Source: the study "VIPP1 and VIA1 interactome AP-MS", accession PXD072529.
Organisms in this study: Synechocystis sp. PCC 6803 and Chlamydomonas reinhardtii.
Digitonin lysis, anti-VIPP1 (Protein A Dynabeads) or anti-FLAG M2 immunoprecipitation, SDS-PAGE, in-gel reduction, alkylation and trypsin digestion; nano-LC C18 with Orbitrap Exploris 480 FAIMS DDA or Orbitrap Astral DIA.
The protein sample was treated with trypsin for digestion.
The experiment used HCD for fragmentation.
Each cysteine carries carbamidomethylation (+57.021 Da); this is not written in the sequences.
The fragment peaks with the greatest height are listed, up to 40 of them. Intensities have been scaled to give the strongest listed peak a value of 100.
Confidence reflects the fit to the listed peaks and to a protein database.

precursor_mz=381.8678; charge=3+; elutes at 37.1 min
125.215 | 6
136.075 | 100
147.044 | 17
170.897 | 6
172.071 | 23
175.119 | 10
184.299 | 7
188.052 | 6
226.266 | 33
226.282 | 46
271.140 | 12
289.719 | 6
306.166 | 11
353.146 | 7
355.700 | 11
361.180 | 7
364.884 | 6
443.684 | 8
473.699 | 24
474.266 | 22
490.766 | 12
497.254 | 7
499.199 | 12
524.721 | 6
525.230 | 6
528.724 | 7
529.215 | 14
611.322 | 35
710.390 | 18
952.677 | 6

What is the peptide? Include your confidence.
{"YGNVVHLGER": "confident, 99%"}

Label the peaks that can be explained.
y1 175.119, y3 361.180, y4 474.266, y5 611.322, y5^2 306.166, y6 710.390, y6^2 355.700, y9^2 490.766, GN internal 172.071, GNV internal 271.140, Y immonium 136.075

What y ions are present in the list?
y1, y3, y4, y5, y6 and y9.